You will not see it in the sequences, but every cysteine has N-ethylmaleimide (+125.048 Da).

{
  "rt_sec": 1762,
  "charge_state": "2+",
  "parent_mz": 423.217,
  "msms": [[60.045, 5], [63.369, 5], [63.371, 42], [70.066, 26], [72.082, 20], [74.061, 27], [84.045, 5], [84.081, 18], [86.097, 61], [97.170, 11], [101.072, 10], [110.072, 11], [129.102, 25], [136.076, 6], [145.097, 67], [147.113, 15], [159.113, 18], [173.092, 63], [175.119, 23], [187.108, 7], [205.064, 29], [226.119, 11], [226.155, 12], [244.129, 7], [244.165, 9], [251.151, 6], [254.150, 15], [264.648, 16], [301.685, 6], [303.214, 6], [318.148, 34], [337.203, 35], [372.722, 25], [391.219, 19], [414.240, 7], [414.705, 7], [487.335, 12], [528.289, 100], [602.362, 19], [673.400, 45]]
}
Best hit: M(ox)GLPQQR
Confidence: 70%
Lower-ranked matches: something unlisted (prob. 30%)
Precursor neutral mass: 844.419 Da
Fragment assignments: 528.29: y4 | 86.10: Imm-L/I | 318.15: b3 | 205.06: b2 | 70.07: Imm-P | 175.12: y1 | 391.22: precursor-CH4SO^2+ | 264.65: y4^2+ | 254.15: b3-CH4SO | 101.07: Imm-Q | 414.71: precursor-NH3^2+ | 84.05: Imm-Q-NH3

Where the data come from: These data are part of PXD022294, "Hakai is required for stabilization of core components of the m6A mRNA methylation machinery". In terms of species, the sample is from Drosophila melanogaster. Conditions of this sample: strain: S2R+; material: cells; genotype: control knockdown (lacZ dsRNA). Enzyme: trypsin. Mass spectrometer: Q Exactive Plus. Fragmentation method: HCD.